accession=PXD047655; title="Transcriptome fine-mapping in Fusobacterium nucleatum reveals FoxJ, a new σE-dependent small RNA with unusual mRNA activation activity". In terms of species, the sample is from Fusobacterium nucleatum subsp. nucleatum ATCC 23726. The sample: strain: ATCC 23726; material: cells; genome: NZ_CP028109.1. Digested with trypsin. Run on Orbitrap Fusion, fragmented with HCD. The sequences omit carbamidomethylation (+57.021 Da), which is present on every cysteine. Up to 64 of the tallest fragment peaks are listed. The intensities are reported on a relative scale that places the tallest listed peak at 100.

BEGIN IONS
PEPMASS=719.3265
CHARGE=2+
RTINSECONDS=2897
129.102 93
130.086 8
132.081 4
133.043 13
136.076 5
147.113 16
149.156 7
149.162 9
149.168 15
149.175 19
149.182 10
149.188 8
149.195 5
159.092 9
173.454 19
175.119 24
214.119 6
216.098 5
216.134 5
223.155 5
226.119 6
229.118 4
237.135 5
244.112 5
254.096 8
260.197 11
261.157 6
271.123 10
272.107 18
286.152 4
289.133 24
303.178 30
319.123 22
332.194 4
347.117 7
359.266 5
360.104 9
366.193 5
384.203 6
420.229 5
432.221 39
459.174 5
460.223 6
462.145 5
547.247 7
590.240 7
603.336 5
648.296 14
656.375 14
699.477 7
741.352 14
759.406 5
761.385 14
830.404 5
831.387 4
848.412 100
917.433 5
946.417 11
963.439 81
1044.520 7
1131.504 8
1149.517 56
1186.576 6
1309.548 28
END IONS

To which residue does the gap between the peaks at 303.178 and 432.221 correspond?
The spacing of 129.043 matches glutamate (E), whose residue mass is 129.043.

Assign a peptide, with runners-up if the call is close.
KCWDSLTDEQR (firm, 99%)

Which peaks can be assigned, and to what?
y7 = 848.412, y8 = 963.439, y9 = 1149.517, y3 = 432.221, y2 = 303.178, y10 = 1309.548, b2 = 289.133, y1 = 175.119, int CW-CO = 319.123, b2-NH3 = 272.107, y6 = 761.385, y5 = 648.296, imm C(cam) = 133.043, y8-NH3 = 946.417, b2-H2O = 271.123, imm W = 159.092, y9-H2O = 1131.504, b4 = 590.240, int CW = 347.117, y4 = 547.247, y7-H2O = 830.404, int CWD = 462.145, y2-NH3 = 286.152, y7-NH3 = 831.387

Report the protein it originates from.
Bacterial extracellular solute-binding protein, family 7 (HMPREF0397_0438, D5RB53), residues 256 to 266.

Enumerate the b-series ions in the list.
b2 and b4.